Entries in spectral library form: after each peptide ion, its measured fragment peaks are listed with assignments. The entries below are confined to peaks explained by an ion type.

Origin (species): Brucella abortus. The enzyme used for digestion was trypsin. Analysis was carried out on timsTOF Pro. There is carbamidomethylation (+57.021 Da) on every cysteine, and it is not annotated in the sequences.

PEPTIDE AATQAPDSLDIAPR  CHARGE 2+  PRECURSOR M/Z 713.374
272.171:685 [y2]
301.153:552 [int(ATQ)]
343.207:1083 [y3]
344.196:623 [a4]
372.192:501 [b4]
398.202:1170 [int(TQAP)]
425.212:588 [b5-H2O]
443.226:638 [b5]
483.257:1293 [y9-H2O^2]
582.804:1328 [y11-H2O^2]
591.815:480 [y11^2]
633.334:562 [y12-H2O^2]
704.368:577 [precursor-H2O^2]
855.423:393 [b9]
886.465:864 [y8]
983.519:9999 [y9]
1054.556:1650 [y10]
Certainty: 99%

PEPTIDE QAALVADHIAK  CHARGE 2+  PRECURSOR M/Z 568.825
253.133:2464 [b3-H2O]
271.139:2450 [b3]
331.231:1561 [y3]
367.198:1261 [b4-NH3]
377.214:1003 [y7^2]
423.196:1232 [int(VADH)]
433.754:1046 [y8^2]
437.215:1376 [int(ADHI)]
451.255:630 [b9-H2O^2]
486.767:831 [b10-H2O^2]
559.820:7304 [precursor-H2O^2]
583.327:1046 [y5]
636.349:1905 [y6-H2O]
651.342:1446 [b7-H2O]
654.354:4326 [y6]
753.422:9999 [y7]
788.399:1719 [b8-H2O]
866.498:1691 [y8]
901.489:874 [b9-H2O]
937.555:1117 [y9]
973.519:530 [b10-NH3]
Certainty: 99%